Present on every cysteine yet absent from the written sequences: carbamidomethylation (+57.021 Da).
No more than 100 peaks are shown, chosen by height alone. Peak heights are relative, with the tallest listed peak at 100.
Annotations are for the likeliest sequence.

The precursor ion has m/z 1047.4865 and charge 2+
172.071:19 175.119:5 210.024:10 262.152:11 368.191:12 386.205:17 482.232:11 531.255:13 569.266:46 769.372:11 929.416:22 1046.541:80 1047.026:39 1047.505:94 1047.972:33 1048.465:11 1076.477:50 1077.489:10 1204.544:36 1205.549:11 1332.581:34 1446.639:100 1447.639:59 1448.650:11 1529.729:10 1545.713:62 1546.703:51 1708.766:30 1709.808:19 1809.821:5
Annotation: 175.119 [y1] | 262.152 [y2] | 482.232 [y4] | 569.266 [y5] | 769.372 [y7] | 929.416 [y8] | 1076.477 [y9] | 1204.544 [y10] | 1332.581 [y11] | 1446.639 [y12] | 1545.713 [y13] | 1708.766 [y14] | 1809.821 [y15] | 172.071 [b2] | 386.205 [b4] | 368.191 [b4-H2O] | 531.255 [b5-H2O] | 1077.489 [y9 iso1] | 1205.549 [y10 iso1] | 1447.639 [y12 iso1] | 1448.650 [y12 iso2] | 1546.703 [y13 iso1]
Peptide: GNITYVNQQFCSISGYSR
Match confidence: 0.99
Modifications: only the fixed ones
Elemental formula: C90H136N26O30S
Theoretical neutral mass: 2092.9636 Da
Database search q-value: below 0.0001
Protein match: Sensory box protein (PP_2258, Q88KN2)
Taxon: Pseudomonas putida
Order taken from the database: G1-N2, S12-I13, G15-Y16

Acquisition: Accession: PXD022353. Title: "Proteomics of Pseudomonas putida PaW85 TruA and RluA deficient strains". Sample from Pseudomonas putida KT2440. Sample conditions: strain: PaW85 (KT2440 isogenic); material: whole cells; genotype: rluA deletion; medium: M9 glucose + casamino acids; time: mid-log phase. Peptides were produced with trypsin as the protease. Measurements were performed with LTQ Orbitrap XL as the instrument.